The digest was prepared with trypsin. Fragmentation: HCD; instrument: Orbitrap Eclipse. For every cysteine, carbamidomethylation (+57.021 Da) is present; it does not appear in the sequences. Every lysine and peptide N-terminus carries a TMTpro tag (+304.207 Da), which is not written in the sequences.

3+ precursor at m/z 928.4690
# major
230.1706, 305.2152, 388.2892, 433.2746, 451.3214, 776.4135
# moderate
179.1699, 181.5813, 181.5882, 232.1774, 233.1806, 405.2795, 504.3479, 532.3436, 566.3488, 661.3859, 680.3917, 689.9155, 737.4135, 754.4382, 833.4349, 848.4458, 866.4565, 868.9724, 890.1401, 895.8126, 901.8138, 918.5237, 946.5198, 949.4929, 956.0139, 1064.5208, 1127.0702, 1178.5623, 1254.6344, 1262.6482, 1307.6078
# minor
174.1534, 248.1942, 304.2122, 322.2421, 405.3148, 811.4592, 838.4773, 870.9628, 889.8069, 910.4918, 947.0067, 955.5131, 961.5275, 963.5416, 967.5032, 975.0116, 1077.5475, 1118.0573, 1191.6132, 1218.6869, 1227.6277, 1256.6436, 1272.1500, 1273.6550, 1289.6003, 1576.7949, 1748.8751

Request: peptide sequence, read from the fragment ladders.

Neutral mass 2782.385 Da (precursor m/z 928.4690, 3+).

y ladder from the C-terminus, baseline water + proton = 19.018:
y1 451.3214: +432.3036 = K(+304.21)
y2 566.3488: +115.0274 = D
y3 680.3917: +114.0429 = N
y4 737.4135: +57.0218 = G
y5 866.4565: +129.0430 = E
From the last y ion to the intact peptide (MH+): 1916.94 = an open gap

The b ladder begins at 1.007 (a proton) and is read from the N-terminus:
b1 433.2746: +432.2673 = Q with the terminal +304.21
b2 532.3436: +99.0690 = V
b3 661.3859: +129.0423 = E
b4 776.4135: +115.0276 = D
b5 833.4349: +57.0214 = G
b6 946.5198: +113.0849 = L/I

b 946.5198 plus y 866.4565 differs from the neutral mass plus two protons by 971.42 = an open gap

What the steps support is QVEDGL<gap 971.42>EGNDK; they leave the rest open. Mass does not tell L from I, so L stands for either.

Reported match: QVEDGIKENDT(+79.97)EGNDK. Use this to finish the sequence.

971.42: K(+304.21)ENDT(+79.97), 971.429 by calculation
Calculated mass 2782.384 Da; observed 2782.385 Da.

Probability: 0.99
Fragment annotation:
451.3214,y1
566.3488,y2
680.3917,y3
737.4135,y4
866.4565,y5
433.2746,b1
532.3436,b2
661.3859,b3
776.4135,b4
833.4349,b5
946.5198,b6
689.9155,b7++
754.4382,b8++
811.4592,b9++
868.9724,b10++
848.4458,y5-H2O
949.4929,y6-H3PO4
1064.5208,y7-H3PO4
1178.5623,y8-H3PO4
1307.6078,y9-H3PO4
955.5131,y12-H3PO4++
1077.5475,y14-H3PO4++
910.4918,b11-H3PO4++
975.0116,b12-H3PO4++
1118.0573,b15-H3PO4++
405.2795,a1
504.3479,a2
918.5237,a6
895.8126,prec-H3PO4+++
305.2152,cleaved tag
956.0139,y12-H3PO4++ M+1